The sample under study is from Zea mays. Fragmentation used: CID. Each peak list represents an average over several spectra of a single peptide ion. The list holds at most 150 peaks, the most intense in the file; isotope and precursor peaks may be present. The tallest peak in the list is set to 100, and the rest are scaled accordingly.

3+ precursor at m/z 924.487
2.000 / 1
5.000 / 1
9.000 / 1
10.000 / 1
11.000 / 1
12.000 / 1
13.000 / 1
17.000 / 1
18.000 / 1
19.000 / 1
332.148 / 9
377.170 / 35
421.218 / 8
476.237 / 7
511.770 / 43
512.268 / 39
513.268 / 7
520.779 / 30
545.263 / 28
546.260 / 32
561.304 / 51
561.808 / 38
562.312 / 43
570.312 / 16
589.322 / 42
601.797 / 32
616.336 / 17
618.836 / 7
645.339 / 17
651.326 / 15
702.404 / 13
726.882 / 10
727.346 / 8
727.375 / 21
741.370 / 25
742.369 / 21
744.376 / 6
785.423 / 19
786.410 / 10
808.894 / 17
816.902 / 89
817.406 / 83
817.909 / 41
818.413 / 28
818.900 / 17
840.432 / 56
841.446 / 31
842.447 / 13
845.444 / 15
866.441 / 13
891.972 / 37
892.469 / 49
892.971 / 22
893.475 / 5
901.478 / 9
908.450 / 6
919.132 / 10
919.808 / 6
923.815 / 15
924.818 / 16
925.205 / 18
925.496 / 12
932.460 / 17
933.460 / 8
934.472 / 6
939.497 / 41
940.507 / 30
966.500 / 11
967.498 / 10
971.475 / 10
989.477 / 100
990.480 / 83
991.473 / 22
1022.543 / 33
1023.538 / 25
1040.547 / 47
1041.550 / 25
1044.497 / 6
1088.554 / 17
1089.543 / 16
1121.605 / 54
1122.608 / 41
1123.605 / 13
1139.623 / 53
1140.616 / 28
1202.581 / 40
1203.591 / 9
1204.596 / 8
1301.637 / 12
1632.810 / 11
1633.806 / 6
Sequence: PATLETGAVVTVPSFVNVGDDILVDSR, probability 99%
PTMs: none; Formula: C122H199N31O42; Calculated mass: 2770.4389 Da; Matched intensity: 66%; Backbone bonds with an ion: 14 of 26; Order taken from the database: P1-A8, P13-F15, D25-R27
Identified fragments: 377.17 y3; 476.24 y4; 589.32 y5; 702.40 y6; 932.46 y8; 989.48 y9; 1088.55 y10; 1202.58 y11; 601.80 y11++; 1301.64 y12; 651.33 y12++; 1632.81 y15; 816.90 y15++; 866.44 y16++; 966.50 y18++; 741.37 b8; 840.43 b9; 939.50 b10; 1040.55 b11; 1139.62 b12; 971.48 y9-H2O; 908.45 y17-NH3++; 1022.54 b11-H2O; 1121.61 b12-H2O; 545.26 internal PSFVN; 742.37 b8 M+1; 817.41 y15++ M+1; 817.91 y15++ M+2; 818.41 y15++ M+3; 841.45 b9 M+1; 842.45 b9 M+2; 933.46 y8 M+1; 934.47 y8 M+2; 940.51 b10 M+1; 990.48 y9 M+1; 991.47 y9 M+2; 1023.54 b11-H2O M+1; 1041.55 b11 M+1; 1089.54 y10 M+1; 1122.61 b12-H2O M+1; 1123.61 b12-H2O M+2; 1140.62 b12 M+1; 1203.59 y11 M+1; 1204.60 y11 M+2; 1633.81 y15 M+1